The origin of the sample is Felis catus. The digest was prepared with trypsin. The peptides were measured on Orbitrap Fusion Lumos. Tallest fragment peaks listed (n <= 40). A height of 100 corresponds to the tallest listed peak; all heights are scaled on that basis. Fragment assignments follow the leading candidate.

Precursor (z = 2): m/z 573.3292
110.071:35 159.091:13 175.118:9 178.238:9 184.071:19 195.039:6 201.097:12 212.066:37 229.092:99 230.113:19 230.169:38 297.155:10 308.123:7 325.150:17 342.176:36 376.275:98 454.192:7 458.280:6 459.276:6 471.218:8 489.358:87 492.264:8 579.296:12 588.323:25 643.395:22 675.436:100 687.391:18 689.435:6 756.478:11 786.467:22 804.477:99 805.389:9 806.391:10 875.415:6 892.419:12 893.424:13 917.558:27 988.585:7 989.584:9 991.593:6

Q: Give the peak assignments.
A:
imm. W	159.091
a2	201.097
b2-NH3	212.066
b2	229.092
whole tag	230.169
b3-NH3	325.150
b3	342.176
y1	376.275
b4-NH3	454.192
b4	471.218
y2	489.358
y3	675.436
y4-H2O	786.467
y4	804.477
y5	917.558

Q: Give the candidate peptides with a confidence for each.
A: NNIEWLK[TMT6plex] (confidence 0.99)